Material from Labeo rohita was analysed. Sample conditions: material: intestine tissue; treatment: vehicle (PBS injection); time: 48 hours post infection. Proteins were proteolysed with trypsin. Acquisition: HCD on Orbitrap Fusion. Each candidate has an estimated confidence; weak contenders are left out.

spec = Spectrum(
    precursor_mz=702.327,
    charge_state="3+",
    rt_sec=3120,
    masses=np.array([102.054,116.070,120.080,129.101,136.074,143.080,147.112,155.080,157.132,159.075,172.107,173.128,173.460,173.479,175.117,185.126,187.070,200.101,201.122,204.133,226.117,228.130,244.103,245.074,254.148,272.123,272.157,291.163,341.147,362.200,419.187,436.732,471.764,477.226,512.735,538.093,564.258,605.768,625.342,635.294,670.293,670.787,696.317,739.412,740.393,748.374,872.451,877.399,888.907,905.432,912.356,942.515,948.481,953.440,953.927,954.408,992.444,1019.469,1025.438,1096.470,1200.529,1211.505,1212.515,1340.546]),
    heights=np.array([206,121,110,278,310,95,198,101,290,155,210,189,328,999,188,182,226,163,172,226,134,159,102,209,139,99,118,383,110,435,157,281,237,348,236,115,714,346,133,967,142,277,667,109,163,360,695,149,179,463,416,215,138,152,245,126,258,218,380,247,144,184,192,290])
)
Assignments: 147.112 [y1 +K]; 204.133 [y2 +G]; 291.163 [y3 +S]; 362.200 [y4 +A]; 477.226 [y5 +N(+0.98)]; 564.258 [y6 +S]; 635.294 [y7 +A]; 748.374 [y8 +L]; 992.444 [y10 +DE]; 888.907 [y17++]; 200.101 [b2 +QA]; 129.101 [y1-H2O]; 912.356 [b8-NH3]; 1025.438 [b9-NH3]; 512.735 [b9-H2O++]; 1096.470 [b10-NH3]; 1211.505 [b11-NH3]; 605.768 [b11-H2O++]; 1340.546 [b12-NH3]; 670.293 [b12-H2O++]; 172.107 [a2]; 696.317 [p-H2O+++]; 157.132 [internal LA-CO]; 159.075 [internal AS]; 185.126 [internal LA]; 187.070 [internal AD]; 245.074 [internal DE]; 254.148 [internal LAS-H2O]; 272.123 [internal AEA]; 272.157 [internal LAS]; 102.054 [Imm-E]; 1212.515 [b11-NH3 M+1]
Ranked matches:
#1 QAEAERDELADELASN(+0.98)ASGK (0.99)
Elemental formula: C84H137N25O38
Monoisotopic mass: 2103.9556 Da
Backbone bonds with an ion: 11 of 19
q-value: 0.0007
Measured neutral mass: 2103.959 Da
Residues whose order the peaks leave open: Q1-A2, A4-A10, D11-E12